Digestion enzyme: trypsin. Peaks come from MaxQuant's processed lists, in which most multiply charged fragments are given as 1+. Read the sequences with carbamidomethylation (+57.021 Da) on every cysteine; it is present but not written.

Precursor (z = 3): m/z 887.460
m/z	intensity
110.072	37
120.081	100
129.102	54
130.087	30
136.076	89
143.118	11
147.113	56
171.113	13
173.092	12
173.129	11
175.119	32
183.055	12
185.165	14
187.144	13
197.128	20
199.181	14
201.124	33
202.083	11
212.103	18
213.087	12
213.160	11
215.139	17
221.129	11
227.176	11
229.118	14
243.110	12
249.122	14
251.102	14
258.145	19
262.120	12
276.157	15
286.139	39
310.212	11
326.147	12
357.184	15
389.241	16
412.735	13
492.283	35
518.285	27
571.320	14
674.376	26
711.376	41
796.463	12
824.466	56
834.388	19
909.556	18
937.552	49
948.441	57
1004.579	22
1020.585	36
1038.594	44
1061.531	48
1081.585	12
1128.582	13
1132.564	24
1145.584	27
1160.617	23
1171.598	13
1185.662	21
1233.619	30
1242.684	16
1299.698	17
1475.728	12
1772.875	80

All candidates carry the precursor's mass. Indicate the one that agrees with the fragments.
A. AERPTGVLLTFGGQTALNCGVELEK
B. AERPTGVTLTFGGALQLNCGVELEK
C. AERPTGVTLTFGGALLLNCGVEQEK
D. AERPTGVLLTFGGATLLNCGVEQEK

A (AERPTGVLLTFGGQTALNCGVELEK).

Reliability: very strong
Annotated peaks: immonium F = 120.081, y(1)-H2O = 129.102, y(1)-NH3 = 130.087, y(1) = 147.113, a(2) = 173.092, internal-VL-CO = 185.165, internal-LT-CO = 187.144, internal-LT-H2O = 197.128, internal-LL-CO = 199.181, internal-VE-CO = 201.124, internal-VL = 213.160, internal-LT = 215.139, internal-TF-CO = 221.129, internal-LL = 227.176, internal-VE = 229.118, internal-GGQ = 243.110, internal-TF = 249.122, y(2)-H2O = 258.145, internal-FGG = 262.120, y(2) = 276.157, internal-GVE = 286.139, b(3) = 357.184, y(3) = 389.241, b(8)²⁺ = 412.735, y(4) = 518.285, y(6) = 674.376, b(7) = 711.376, a(8) = 796.463, b(8) = 824.466, y(7) = 834.388, a(9) = 909.556, b(9) = 937.552, y(8) = 948.441, b(10)-H2O = 1020.585, b(10) = 1038.594, y(9) = 1061.531, y(10) = 1132.564, b(11) = 1185.662, y(11) = 1233.619, b(12) = 1242.684, b(13) = 1299.698, y(14) = 1475.728